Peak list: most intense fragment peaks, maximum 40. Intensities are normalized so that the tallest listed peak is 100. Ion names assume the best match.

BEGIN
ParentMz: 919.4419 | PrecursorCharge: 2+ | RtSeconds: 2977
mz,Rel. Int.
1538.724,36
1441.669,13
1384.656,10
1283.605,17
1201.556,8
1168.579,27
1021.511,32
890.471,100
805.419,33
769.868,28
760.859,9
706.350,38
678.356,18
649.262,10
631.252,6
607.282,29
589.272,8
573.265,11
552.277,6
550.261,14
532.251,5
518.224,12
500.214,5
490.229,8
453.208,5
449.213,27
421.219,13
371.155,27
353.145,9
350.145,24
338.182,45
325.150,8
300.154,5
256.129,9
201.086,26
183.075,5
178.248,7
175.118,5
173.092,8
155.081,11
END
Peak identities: 155.081 [internal PG], 173.092 [a2], 175.118 [y1], 183.075 [b2-H2O], 201.086 [b2], 256.129 [internal PGT], 300.154 [b3], 338.182 [y2], 371.155 [internal PGTD], 453.208 [y3], 518.224 [internal PGTDF], 552.277 [y4], 649.262 [internal PGTDFM], 760.859 [y13-H2O^2+], 769.868 [y13^2+], 890.471 [y7], 1021.511 [y8], 1168.579 [y9], 1283.605 [y10], 1384.656 [y11], 1441.669 [y12], 1538.724 [y13]
Leading candidate: EAVPGTDFMPLQVDYR - very high, 99%
Chemical formula: C82H124N20O26S
Calculated monoisotopic mass: 1836.8716 Da
Mass error: -1.3 ppm
Intensity explained: 62%
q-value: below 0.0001
Protein: Polyribonucleotide nucleotidyltransferase (pnp, A0A2G9IGZ6)
Protein's organism: Prevotella intermedia

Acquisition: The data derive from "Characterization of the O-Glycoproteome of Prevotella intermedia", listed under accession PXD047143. Source organism: Prevotella intermedia ATCC 25611 = DSM 20706. Recorded for this sample: strain: ATCC 25611. Protease used: trypsin. Spectrometer: Orbitrap Fusion Lumos.